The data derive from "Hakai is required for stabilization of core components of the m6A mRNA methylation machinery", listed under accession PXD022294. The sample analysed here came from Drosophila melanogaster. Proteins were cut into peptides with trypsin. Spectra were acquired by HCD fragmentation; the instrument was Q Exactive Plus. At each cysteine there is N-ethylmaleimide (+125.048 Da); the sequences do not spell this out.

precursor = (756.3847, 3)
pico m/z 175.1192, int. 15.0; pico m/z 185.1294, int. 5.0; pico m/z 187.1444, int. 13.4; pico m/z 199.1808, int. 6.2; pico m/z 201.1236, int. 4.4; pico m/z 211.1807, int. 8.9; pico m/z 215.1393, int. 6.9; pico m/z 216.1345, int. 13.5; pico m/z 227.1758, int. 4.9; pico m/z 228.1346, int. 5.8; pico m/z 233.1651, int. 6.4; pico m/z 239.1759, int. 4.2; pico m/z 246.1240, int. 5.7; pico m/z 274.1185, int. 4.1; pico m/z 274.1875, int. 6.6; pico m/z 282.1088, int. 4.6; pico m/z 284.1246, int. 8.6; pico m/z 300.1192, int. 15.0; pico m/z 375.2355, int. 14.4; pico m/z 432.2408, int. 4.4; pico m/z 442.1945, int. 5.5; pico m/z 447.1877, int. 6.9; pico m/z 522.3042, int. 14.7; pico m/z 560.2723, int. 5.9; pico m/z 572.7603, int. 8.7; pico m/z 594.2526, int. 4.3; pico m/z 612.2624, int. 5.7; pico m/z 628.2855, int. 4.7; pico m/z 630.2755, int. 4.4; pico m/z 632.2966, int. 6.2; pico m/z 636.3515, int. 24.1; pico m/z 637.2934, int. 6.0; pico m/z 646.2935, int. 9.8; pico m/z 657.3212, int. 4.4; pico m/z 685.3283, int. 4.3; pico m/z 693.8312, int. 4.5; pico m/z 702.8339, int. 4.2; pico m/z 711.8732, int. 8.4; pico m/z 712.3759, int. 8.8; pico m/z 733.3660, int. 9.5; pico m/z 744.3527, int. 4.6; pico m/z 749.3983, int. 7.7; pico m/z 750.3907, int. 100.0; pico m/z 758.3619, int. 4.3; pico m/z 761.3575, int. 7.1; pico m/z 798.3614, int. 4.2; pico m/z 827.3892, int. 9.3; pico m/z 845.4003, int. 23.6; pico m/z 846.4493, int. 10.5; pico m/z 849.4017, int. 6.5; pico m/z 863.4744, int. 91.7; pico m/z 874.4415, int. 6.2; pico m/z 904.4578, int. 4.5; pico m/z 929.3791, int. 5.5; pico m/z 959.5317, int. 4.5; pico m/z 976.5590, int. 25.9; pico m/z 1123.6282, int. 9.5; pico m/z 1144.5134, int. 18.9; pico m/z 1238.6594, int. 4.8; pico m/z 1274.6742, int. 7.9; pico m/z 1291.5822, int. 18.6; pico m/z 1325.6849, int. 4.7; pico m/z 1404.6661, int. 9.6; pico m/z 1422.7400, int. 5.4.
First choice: SKPADSASTPSDFLLNNFTVR (0.99)
PTMs: none; Chemical formula: C99H155N27O34; Calculated mass: 2266.1230 Da; Matched intensity: 80%; Cleavages seen: 15 of 20; Neutral mass: 2266.132 Da; Residues the ladder does not order: S1-K2, P3-A7
Explained peaks: 750.3907 is y6 | 863.4744 is y7 | 976.5590 is y8 | 636.3515 is y5 | 845.4003 is b9 | 1144.5134 is b12 | 1291.5822 is b13 | 300.1192 is int. PSD | 175.1192 is y1 | 522.3042 is y4 | 375.2355 is y3 | 216.1345 is b2 | 846.4493 is y7-NH3 | 646.2935 is b13++ | 1404.6661 is b14 | 733.3660 is y6-NH3 | 1123.6282 is y9 | 827.3892 is b9-H2O | 712.3759 is y12++ iso1 | 572.7603 is b12++ | 284.1246 is int. PAD | 711.8732 is y12++ | 447.1877 is int. PSDF | 274.1875 is y2 | 199.1808 is int. LL-CO | 637.2934 is b13-H2O++ | 560.2723 is int. PSDFL | 228.1346 is int. LN | 442.1945 is int. PADSA | 1422.7400 is y12 | 227.1758 is int. LL | 1238.6594 is y10 | 1325.6849 is y11 | 282.1088 is int. PSD-H2O | 744.3527 is b8 | 693.8312 is b14-H2O++ | 959.5317 is y8-NH3 | 201.1236 is int. TV | 432.2408 is y7++ | 657.3212 is b7 | 702.8339 is b14++